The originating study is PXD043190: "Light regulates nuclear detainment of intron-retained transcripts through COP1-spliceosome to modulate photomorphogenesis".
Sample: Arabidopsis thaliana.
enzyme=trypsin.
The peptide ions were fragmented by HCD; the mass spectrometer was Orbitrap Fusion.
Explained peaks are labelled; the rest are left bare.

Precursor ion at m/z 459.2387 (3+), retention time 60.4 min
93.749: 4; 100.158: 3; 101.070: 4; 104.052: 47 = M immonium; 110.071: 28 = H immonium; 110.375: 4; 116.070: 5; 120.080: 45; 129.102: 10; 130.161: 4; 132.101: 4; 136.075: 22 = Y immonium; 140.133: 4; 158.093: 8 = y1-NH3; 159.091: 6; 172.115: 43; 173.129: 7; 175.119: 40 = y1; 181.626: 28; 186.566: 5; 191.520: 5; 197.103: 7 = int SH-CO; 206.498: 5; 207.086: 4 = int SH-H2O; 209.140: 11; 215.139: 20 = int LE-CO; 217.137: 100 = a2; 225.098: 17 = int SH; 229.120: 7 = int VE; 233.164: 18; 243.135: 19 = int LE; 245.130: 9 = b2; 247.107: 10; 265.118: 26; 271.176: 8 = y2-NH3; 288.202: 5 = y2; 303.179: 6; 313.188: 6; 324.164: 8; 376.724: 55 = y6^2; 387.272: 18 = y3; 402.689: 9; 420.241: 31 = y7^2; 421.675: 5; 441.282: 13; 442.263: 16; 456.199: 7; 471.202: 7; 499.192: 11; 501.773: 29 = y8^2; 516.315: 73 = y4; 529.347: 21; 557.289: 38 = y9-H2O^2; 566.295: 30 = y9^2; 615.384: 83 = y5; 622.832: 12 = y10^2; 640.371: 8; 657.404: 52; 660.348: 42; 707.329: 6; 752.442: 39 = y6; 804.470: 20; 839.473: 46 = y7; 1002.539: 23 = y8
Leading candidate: MLEYSHVEVLR 99%
PTMs: none | Explained intensity: 63% | Bond coverage: 10 of 10 | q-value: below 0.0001 | Observed mass: 1374.694 Da